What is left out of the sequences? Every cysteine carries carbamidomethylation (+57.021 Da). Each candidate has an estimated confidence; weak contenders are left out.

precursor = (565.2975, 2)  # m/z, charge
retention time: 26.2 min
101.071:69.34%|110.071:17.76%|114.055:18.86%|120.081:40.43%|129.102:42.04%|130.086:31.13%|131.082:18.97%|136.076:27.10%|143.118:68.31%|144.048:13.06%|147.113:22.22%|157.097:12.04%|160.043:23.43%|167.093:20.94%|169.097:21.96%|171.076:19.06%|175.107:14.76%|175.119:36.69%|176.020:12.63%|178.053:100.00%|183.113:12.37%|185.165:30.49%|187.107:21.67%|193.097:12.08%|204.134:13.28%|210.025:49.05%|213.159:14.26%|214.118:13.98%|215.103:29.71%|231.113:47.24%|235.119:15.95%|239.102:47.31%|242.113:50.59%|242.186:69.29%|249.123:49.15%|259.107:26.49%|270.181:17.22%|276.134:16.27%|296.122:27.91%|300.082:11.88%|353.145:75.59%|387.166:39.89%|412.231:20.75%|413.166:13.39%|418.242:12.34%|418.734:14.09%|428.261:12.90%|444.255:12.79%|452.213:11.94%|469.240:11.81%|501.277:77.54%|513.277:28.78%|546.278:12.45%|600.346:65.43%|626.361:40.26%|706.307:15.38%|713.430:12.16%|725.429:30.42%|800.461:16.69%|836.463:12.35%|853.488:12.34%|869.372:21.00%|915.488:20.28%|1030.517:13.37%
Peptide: VDDSLVGPTAR (prob. 99%)
PTMs: none; Elemental formula: C47H80N14O18; Monoisotopic mass: 1128.5775 Da; Explained intensity: 17%; Bonds covered: 8 of 10; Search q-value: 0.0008; Residues the ladder does not order: P8-A10
Labelled peaks: y5 at 501.277, y6 at 600.346, y1 at 175.119, b2 at 215.103, a2 at 187.107, y9 at 915.488, y8 at 800.461, y10 at 1030.517, y4 at 444.255, y7 at 713.430

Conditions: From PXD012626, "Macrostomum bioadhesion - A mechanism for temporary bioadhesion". Species sampled: Macrostomum lignano. The study identifies the proteins behind temporary adhesion in the flatworm Macrostomum lignano. Adhesive footprints from intact and tail-amputated worms, deglycosylated tail tissue, and lectin PNA pull-downs with blocked-lectin controls were analysed by LC-MS/MS after digestion with different proteases. Sample conditions: strain: DV1; material: adhesive footprints. The peptides result from digestion with trypsin. MS2 spectra: HCD, acquired on Q Exactive.